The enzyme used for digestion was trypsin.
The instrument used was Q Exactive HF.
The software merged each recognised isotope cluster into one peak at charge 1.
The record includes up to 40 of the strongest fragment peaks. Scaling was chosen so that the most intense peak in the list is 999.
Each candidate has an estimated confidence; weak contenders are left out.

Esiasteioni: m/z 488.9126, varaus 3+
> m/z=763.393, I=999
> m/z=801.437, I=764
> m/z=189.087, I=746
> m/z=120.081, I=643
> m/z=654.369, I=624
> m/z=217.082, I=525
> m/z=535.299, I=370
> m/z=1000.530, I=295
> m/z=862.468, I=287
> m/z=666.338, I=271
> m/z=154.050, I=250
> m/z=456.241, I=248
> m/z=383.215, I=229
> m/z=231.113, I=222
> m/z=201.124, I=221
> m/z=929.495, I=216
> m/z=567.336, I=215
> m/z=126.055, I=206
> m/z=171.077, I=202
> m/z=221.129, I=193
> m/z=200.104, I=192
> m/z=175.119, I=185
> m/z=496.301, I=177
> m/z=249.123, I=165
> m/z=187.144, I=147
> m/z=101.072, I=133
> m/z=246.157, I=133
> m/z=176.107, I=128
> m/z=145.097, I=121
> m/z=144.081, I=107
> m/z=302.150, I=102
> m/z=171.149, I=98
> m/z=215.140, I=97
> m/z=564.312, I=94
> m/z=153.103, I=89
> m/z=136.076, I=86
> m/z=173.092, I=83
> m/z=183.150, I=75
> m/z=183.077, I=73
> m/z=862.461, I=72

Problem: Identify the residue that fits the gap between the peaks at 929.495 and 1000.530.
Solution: The gap amounts to 71.035; the matching residue is alanine (A) at residue mass 71.037.

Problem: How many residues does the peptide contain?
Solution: It has 13 residues.

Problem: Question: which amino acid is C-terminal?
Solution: That is arginine (R).

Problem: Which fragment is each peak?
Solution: 101.072 [immonium Q]; 120.081 [immonium F]; 145.097 [internal-TA-CO]; 173.092 [internal-TA]; 175.119 [y_1]; 189.087 [a_2]; 200.104 [internal-AQ]; 217.082 [b_2]; 221.129 [internal-FT-CO]; 231.113 [internal-FT-H2O]; 246.157 [y_2]; 249.123 [internal-FT]; 383.215 [y_3]; 456.241 [y_8-H2O^2]; 496.301 [y_4]; 567.336 [y_5]; 654.369 [y_6]; 801.437 [y_7]; 929.495 [y_8]; 1000.530 [y_9]

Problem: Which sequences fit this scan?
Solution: SEFTAQFSALHAR - 99%

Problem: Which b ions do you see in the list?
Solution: b2.